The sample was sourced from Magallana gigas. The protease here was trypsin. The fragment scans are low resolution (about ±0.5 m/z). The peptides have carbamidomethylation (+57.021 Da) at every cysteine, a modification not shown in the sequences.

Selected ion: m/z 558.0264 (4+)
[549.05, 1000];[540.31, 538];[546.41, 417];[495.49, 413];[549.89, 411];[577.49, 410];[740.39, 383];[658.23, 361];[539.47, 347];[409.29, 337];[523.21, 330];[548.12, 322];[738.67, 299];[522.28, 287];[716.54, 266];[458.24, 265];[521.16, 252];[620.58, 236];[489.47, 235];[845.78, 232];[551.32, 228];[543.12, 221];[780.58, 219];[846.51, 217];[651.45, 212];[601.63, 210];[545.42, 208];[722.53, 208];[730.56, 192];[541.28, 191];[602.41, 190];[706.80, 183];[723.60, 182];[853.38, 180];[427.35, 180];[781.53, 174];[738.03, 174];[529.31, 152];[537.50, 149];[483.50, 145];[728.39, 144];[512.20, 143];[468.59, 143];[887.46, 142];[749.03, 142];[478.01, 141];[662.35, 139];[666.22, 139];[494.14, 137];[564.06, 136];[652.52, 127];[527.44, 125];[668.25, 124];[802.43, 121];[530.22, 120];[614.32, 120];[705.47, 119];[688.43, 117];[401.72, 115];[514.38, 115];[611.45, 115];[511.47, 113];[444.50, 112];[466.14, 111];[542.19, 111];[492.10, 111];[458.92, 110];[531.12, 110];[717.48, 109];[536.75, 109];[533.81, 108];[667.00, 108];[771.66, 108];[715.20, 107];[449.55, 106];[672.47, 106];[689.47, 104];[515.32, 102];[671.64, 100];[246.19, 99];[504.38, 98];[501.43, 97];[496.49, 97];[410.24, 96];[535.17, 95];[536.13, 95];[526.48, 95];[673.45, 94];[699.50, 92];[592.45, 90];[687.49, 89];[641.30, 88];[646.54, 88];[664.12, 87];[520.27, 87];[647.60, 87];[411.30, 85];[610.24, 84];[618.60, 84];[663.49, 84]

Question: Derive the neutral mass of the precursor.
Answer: M = (m/z − 1.00728) × 4 = 2228.076 Da.

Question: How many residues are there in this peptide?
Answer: 18 residues in total.

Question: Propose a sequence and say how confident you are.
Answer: QELEMDEHKVPIEELYAR
Probability correct: 99%

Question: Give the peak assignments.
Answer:
246.19  y2
409.29  y3
410.24  y3 isotope
495.49  y12^3
522.28  y4
545.42  y9^2
577.49  y14^3
620.58  b10^2 or y15^3
651.45  y5
658.23  y16^3
780.58  y6

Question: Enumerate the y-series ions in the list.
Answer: y2, y3, y4, y5, y6, y9, y12, y14 and y16.

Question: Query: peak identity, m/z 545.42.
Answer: The ion observed at m/z 545.42 is y9^2. It represents the last 9 residues (VPIEELYAR), charge 2+.